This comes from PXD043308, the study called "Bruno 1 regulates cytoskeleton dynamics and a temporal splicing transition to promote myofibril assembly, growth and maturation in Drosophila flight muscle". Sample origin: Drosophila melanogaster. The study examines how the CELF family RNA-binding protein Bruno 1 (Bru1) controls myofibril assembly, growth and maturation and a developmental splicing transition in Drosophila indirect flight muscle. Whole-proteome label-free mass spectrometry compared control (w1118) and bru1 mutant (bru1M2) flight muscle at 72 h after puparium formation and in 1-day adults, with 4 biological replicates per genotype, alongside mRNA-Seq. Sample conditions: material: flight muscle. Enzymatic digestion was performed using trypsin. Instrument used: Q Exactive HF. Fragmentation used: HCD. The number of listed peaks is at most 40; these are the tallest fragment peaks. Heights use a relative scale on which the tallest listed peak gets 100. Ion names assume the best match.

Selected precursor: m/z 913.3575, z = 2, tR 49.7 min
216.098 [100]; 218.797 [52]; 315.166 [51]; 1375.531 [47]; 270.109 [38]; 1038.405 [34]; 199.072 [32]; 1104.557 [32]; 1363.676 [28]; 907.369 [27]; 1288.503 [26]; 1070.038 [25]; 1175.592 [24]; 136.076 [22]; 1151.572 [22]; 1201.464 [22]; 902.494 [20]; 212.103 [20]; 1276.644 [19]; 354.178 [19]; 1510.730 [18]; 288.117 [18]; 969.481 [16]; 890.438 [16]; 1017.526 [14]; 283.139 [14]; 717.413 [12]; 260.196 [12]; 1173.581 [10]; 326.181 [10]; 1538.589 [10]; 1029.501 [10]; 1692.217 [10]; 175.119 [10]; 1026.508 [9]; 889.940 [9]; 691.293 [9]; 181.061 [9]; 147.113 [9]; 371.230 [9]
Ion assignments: 175.119 -> y1 | 691.293 -> y5 | 907.369 -> y7 | 1038.405 -> y8 | 1201.464 -> y9 | 1288.503 -> y10 | 1375.531 -> y11 | 1538.589 -> y12 | 288.117 -> b3 | 199.072 -> b2-H2O | 270.109 -> b3-H2O | 136.076 -> imm Y
Assignment: DTAYSSYMSEEEEER
Estimated probability: 99%
Mods: none | Formula: C74H108N18O34S | Monoisotopic mass: 1824.6996 Da | Mass error: +0.5 ppm | Share of listed intensity explained: 33% | Neutral mass: 1824.700 Da | Stretches of unproven order: D1-A3, S9-E10
Probably mixed in: SQVFSTASDGQTQVEIK (2+), giving 147.113 -> y1 | 216.098 -> b2 | 260.196 -> y2 | 315.166 -> b3 | 717.413 -> y6 | 902.494 -> y8 | 1017.526 -> y9 | 1104.557 -> y10 | 1175.592 -> y11 | 1276.644 -> y12 | 1363.676 -> y13 | 1510.730 -> y14